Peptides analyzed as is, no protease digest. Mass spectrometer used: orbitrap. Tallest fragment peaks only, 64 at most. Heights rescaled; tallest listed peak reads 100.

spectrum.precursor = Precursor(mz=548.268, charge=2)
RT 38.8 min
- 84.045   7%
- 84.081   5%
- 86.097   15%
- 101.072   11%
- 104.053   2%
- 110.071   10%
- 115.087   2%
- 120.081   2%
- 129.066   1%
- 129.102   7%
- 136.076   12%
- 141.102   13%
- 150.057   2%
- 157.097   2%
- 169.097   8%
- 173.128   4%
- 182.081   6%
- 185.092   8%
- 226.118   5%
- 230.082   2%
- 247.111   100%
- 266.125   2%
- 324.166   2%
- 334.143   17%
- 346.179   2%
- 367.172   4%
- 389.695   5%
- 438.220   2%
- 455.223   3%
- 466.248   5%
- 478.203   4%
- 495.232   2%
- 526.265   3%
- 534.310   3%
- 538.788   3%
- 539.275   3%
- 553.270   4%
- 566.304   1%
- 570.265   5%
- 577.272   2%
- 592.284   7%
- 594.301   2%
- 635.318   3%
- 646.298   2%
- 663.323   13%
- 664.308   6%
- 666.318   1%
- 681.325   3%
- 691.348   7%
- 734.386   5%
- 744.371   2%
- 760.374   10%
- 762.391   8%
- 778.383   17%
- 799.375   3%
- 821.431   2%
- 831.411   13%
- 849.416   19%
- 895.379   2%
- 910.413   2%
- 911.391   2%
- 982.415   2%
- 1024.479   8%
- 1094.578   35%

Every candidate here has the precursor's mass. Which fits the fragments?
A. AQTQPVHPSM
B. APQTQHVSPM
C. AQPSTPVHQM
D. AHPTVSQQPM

B
The matched b and y ions number 6 for A, 11 for B, 3 for C and 4 for D.

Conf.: 99%
Annotation: [(84.045, "Q-NH3 immonium"), (101.072, "Q immonium"), (104.053, "M immonium"), (110.071, "H immonium"), (141.102, "a(2)"), (150.057, "y(1)"), (157.097, "int. SP-CO"), (169.097, "b(2)"), (185.092, "int. SP"), (226.118, "int. PQ"), (247.111, "y(2)"), (266.125, "int. QH"), (324.166, "int. HVS"), (334.143, "y(3)"), (367.172, "int. TQH"), (455.223, "y(8)-H2O^2+"), (495.232, "int. QTQH"), (526.265, "b(5)"), (570.265, "y(5)"), (592.284, "int. PQTQH"), (646.298, "b(6)-NH3"), (663.323, "b(6)"), (691.348, "int. PQTQHV"), (744.371, "b(7)-H2O"), (762.391, "b(7)"), (799.375, "y(7)"), (821.431, "a(8)"), (831.411, "b(8)-H2O"), (849.416, "b(8)"), (910.413, "y(8)-NH3"), (1024.479, "y(9)")]